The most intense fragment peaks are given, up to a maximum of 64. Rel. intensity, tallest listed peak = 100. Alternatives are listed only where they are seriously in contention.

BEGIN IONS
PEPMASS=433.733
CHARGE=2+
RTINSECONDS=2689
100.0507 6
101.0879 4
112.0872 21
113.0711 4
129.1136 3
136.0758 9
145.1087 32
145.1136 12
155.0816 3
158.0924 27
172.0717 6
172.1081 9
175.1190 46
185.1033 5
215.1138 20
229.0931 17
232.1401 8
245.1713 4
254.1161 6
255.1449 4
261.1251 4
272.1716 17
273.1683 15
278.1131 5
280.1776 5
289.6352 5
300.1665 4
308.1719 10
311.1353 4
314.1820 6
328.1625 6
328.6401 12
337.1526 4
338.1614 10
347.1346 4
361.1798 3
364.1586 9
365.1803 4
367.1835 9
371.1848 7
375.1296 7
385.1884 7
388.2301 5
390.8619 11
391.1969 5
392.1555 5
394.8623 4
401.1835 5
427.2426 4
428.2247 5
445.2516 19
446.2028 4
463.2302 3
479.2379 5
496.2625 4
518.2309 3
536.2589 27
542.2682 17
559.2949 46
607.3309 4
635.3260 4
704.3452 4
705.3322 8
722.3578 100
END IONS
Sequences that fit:
* (itraq4)-YNGGVGR	99%
Calculated mass: 865.4528 Da
Bonds covered: 6 of 6
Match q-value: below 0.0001
Precursor neutral mass: 865.451 Da
Order taken from the database: none
Labelled peaks: imm R-NH3 112.0872; imm R 129.1136; imm Y 136.0758; whole tag 145.1087; y1-NH3 158.0924; y1 175.1190; y2-NH3 215.1138; NGG internal 229.0931; y2 232.1401; a1 280.1776; b1 308.1719; y3-NH3 314.1820; NGGV internal 328.1625; y4 388.2301; y5-NH3 428.2247; y5 445.2516; b3 479.2379; b4 536.2589; y6-NH3 542.2682; y6 559.2949; a5 607.3309; b5 635.3260

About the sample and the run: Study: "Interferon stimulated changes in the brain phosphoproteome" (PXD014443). Source species: Mus musculus. Digestion of the proteins employed trypsin. Measured on Q Exactive.